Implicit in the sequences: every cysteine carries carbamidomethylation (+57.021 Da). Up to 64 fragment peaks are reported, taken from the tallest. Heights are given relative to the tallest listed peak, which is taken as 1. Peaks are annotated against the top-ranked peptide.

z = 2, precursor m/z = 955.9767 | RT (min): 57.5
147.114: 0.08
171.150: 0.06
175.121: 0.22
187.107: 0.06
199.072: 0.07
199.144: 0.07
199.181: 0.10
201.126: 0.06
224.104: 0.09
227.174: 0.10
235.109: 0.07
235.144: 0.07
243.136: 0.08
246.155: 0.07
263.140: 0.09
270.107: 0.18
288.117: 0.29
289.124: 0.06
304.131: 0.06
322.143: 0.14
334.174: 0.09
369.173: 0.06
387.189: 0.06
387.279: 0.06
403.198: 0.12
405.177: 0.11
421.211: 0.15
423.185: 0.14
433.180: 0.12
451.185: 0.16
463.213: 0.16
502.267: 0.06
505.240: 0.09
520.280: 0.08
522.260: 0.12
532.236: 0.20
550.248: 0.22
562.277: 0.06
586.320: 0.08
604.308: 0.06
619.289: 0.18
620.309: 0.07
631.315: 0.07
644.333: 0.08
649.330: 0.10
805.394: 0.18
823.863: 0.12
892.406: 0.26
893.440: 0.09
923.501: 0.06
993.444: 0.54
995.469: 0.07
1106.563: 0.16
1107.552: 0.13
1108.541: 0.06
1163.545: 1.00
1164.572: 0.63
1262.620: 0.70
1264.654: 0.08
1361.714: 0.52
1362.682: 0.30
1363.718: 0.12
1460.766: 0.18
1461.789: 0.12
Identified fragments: y1 at 175.121 | y2 at 246.155 | y4 at 463.213 | y5 at 562.277 | y6 at 619.289 | y8 at 892.406 | y9 at 993.444 | y11 at 1163.545 | y12 at 1262.620 | y13 at 1361.714 | y14 at 1460.766 | b3 at 288.117 | b4 at 451.185 | b5 at 550.248 | b6 at 649.330 | b8 at 805.394 | b11 at 1106.563 | b2-H2O at 199.072 | b3-H2O at 270.107 | b4-H2O at 433.180 | b5-H2O at 532.236 | b6-H2O at 631.315 | a4 at 423.185 | int(VV-CO) at 171.150 | int(VV) at 199.144 | int(AY) at 235.109 | int(YV-CO) at 235.144 | int(YV) at 263.140 | int(AYV) at 334.174
Putative IDs:
1) ESAYVVVGITSWGVGCAR - 0.99
Formula: C84H131N23O26S
Calculated mass: 1909.9356 Da
Intensity explained: 62%
Backbone bonds with an ion: 14 of 17
Species: Homo sapiens
Precursor neutral mass: 1909.939 Da
Residues whose order the peaks leave open: E1-A3, G15-C16

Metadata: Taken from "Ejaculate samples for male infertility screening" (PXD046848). The biological source of the sample is Homo sapiens. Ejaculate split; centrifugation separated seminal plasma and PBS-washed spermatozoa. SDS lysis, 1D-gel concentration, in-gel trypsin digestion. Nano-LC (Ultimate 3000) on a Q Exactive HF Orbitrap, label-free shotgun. Conditions of this sample: material: spermatozoa; clinical group: healthy normozoospermic fertile. Protease used: trypsin. The experiment used Q Exactive HF as its mass spectrometer.